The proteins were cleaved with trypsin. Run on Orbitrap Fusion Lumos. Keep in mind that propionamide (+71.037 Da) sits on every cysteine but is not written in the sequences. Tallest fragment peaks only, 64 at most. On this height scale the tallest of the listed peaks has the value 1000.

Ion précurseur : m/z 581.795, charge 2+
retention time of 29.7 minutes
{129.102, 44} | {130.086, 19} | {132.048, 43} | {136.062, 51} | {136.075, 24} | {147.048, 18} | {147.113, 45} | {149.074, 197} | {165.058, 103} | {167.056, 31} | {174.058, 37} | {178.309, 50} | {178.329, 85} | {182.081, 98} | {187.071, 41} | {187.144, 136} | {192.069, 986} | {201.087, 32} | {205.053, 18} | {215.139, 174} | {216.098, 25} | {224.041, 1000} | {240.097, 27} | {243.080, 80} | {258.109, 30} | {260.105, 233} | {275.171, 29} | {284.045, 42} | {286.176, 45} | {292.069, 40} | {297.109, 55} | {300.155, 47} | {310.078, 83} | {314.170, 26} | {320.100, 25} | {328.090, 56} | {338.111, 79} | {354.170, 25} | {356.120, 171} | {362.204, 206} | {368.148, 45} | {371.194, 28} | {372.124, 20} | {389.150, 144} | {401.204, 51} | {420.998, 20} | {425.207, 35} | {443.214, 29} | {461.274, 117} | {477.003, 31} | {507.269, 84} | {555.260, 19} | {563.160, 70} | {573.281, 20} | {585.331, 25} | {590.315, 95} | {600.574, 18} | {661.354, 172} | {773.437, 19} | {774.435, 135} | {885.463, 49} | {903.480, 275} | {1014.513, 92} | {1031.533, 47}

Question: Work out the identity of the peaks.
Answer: 147.113 y1 | 275.171 y2 | 362.204 y3 | 461.274 y4 | 590.315 y5 | 661.354 y6 | 774.435 y7 | 903.480 y8 | 1031.533 y9 | 260.105 b2 | 389.150 b3 | 129.102 y1-H2O | 130.086 y1-NH3 | 885.463 y8-H2O | 1014.513 y9-NH3 | 507.269 y9-H2O 2+ | 243.080 b2-NH3 | 372.124 b3-NH3 | 555.260 b5-H2O | 300.155 int. AQ(deam)V | 314.170 int. ELA | 371.194 int. QEL | 443.214 int. ELAQ(deam)

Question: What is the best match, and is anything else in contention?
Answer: MQELAQ(deam)VSQK [0.99]